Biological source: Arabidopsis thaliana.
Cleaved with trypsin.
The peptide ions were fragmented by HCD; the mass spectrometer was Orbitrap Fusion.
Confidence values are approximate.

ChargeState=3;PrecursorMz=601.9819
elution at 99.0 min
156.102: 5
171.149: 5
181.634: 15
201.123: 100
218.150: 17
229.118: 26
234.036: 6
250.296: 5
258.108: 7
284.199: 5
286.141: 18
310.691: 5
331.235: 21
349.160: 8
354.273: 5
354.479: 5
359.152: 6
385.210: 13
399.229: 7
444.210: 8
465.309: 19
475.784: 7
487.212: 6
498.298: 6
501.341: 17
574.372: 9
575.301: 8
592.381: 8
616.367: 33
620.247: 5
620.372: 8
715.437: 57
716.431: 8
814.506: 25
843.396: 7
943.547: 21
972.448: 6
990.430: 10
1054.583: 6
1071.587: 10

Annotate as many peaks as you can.
m/z 201.123: a(2)
m/z 715.437: y(7)
m/z 616.367: y(6)
m/z 229.118: b(2)
m/z 814.506: y(8)
m/z 943.547: y(9)
m/z 331.235: y(3)
m/z 286.141: b(3)
m/z 218.150: y(2)
m/z 501.341: y(5)
m/z 385.210: int VVDA
m/z 990.430: b(10)
m/z 444.210: b(5)
m/z 258.108: int QE
m/z 1054.583: y(10)-NH3
m/z 284.199: int AVI

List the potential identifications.
DLGGTSTTQEVVDAVIAK 0.99

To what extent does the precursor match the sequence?
By calculation the m/z is 601.9827, which means an error of -1.3 ppm.